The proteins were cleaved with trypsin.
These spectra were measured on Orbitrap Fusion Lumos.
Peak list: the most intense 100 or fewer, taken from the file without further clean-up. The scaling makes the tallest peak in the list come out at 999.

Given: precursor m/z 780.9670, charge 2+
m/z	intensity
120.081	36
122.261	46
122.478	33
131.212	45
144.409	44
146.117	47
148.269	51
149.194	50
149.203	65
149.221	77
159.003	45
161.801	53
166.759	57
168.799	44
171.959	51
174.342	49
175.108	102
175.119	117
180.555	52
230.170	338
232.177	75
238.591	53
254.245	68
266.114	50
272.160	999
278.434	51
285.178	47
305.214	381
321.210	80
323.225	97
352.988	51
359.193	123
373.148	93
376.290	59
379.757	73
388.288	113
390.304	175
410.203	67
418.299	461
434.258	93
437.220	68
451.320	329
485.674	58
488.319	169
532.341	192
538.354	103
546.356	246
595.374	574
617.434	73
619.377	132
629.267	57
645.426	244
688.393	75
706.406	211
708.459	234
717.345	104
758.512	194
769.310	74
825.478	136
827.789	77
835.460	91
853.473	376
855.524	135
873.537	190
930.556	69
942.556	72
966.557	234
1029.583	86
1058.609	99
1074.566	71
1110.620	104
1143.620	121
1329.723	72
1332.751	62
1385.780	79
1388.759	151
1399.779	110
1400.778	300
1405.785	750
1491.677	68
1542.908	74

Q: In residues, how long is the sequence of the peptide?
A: It has 9 residues.

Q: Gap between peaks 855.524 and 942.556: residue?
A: Delta = 87.032; match: serine (S) (residue mass 87.032).

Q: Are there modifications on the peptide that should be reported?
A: Yes, the peptide carries a TMTpro tag on the N-terminus and a TMTpro tag on K9.

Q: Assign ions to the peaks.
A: 120.081 is imm(F), 305.214 is intact tag, 390.304 is a(1), 418.299 is b(1), 451.320 is y(1), 532.341 is b(2), 538.354 is y(2), 595.374 is y(3), 619.377 is b(3), 688.393 is b(4)-H2O, 706.406 is b(4), 708.459 is y(4), 825.478 is a(5), 835.460 is b(5)-H2O, 853.473 is b(5), 855.524 is y(5), 942.556 is y(6), 966.557 is b(6), 1029.583 is y(7), 1110.620 is b(8), 1143.620 is y(8)

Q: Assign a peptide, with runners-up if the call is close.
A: (tmtpro)-LNSSFIGSK(tmtpro)
Assignment confidence: very strong, 99%
Runners-up: -

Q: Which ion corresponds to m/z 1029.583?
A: Assignment for m/z 1029.583: y(7), i.e. the last 7 residues (SSFIGSK), charge 1+.

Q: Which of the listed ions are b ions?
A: b1, b2, b3, b4, b5, b6 and b8.